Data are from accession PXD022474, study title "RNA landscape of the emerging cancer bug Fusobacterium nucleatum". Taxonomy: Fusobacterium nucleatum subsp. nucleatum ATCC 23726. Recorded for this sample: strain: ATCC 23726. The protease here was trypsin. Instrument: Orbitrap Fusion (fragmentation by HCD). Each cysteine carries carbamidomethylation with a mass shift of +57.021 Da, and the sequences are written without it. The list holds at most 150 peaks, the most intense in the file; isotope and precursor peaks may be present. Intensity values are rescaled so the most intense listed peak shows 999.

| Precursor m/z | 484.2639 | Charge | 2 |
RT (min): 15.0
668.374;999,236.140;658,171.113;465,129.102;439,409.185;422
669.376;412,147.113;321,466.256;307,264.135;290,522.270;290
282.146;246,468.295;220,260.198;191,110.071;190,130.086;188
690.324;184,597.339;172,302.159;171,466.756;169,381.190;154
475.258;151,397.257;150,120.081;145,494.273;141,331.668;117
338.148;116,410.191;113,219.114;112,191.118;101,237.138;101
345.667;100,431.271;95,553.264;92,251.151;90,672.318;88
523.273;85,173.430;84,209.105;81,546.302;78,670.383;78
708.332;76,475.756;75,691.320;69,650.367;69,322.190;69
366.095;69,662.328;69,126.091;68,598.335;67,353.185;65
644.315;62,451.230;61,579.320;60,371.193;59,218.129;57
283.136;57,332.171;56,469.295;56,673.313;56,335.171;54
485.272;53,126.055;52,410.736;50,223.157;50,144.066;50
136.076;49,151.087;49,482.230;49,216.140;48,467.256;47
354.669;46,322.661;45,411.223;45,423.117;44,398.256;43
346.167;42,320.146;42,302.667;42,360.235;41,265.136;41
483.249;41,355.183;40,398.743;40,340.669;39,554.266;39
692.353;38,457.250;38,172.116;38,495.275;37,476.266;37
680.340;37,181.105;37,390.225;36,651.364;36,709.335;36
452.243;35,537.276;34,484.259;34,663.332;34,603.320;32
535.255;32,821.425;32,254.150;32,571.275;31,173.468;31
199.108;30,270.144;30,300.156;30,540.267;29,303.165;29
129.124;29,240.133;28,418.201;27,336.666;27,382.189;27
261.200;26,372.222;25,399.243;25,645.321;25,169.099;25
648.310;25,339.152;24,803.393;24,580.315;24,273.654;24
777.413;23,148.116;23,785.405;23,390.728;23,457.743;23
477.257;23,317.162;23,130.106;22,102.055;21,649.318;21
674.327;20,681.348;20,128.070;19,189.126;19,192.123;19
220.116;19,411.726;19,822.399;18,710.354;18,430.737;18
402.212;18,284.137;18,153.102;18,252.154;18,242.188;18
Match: (+42.01)-EKAEAHIK
Confidence: 0.85
Alternatives: other (confidence 0.15)
Modifications: acetylation on the N-terminus; Formula: C42H70N12O14; Theoretical neutral mass: 966.5134 Da; Error: -0.2 ppm; Matched intensity: 48%; Cleavages seen: 7 of 7; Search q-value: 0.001; Protein match: Glyceraldehyde-3-phosphate dehydrogenase (gap, D5RAR0); Residues: 104-111; Observed mass: 966.513 Da; Order taken from the database: none
Peak identities: 668.374 y6, 129.102 y1-H2O, 409.185 internal AEAH, 669.376 y6 iso1, 147.113 y1, 282.146 b2-H2O, 468.295 y4, 260.198 y2, 110.071 imm H, 130.086 y1-NH3, 690.324 b6-H2O, 597.339 y5, 475.258 p-H2O^2+, 397.257 y3, 338.148 internal EAH, 410.191 internal AEAH iso1, 345.667 b6-H2O^2+, 553.264 b5-H2O, 670.383 y6 iso2, 708.332 b6, 475.756 p-H2O^2+ iso1, 650.367 y6-H2O, 322.190 internal AHI, 353.185 b3-H2O, 451.230 internal EAHI, 579.320 y5-H2O, 371.193 b3, 469.295 y4 iso1, 144.066 a1, 482.230 b4-H2O, 354.669 b6^2+, 398.256 y3 iso1, 346.167 b6-H2O^2+ iso1, 398.743 y7^2+, 554.266 b5-H2O iso1, 680.340 a6, 390.225 y7-NH3^2+, 651.364 y6-H2O iso1, 709.335 b6 iso1, 821.425 b7, 571.275 b5, 300.156 b2, 261.200 y2 iso1, 399.243 y7^2+ iso1, 339.152 internal EAH iso1, 580.315 y5-NH3, 148.116 y1 iso1, 390.728 y7-NH3^2+ iso1, 130.106 y1-H2O iso1, 102.055 imm E, 681.348 a6 iso1, 402.212 b7-H2O^2+, 242.188 y2-H2O